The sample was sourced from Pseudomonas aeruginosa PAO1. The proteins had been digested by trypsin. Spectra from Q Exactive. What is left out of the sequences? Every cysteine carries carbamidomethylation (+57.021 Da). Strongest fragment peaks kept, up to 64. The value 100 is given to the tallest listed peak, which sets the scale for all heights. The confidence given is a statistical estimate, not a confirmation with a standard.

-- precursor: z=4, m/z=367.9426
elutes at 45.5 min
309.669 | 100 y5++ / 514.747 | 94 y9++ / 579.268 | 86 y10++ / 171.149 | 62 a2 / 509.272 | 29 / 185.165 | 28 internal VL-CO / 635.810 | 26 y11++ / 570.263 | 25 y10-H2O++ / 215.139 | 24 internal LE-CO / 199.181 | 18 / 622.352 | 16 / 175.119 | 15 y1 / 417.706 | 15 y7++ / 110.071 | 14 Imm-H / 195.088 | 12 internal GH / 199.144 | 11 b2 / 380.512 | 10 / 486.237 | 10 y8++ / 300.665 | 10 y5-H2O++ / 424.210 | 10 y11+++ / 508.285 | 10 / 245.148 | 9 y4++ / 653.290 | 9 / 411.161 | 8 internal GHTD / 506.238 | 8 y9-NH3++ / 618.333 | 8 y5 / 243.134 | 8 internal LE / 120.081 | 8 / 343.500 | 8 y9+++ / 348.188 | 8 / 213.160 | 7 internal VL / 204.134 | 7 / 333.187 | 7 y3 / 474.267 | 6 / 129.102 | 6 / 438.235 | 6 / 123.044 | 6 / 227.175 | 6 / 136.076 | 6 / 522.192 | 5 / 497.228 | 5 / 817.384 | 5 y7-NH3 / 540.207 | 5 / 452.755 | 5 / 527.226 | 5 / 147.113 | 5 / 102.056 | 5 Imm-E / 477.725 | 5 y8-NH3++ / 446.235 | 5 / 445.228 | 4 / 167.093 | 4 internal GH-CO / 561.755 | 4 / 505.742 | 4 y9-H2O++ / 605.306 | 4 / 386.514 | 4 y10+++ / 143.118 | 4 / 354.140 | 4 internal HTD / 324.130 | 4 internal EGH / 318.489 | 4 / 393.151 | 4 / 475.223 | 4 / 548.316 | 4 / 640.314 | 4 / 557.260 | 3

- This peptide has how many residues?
  The peptide is 13 residues long.

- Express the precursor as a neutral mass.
  Result 1467.741 Da; calc: (m/z − 1.00728) × 4.

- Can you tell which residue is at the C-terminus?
  R (arginine).

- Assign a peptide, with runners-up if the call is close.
  VVLEGHTDERGTR - 99%

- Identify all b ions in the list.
  b2.

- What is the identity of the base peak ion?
  The peak at m/z 309.669 is the ion y5++, which here means the last 5 residues (ERGTR), charge 2+.

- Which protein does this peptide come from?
  Peptidoglycan-associated lipoprotein (pal, Q9I4Z4), residues 98 to 110.

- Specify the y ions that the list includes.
  y1, y3, y4, y5, y7, y8, y9, y10 and y11.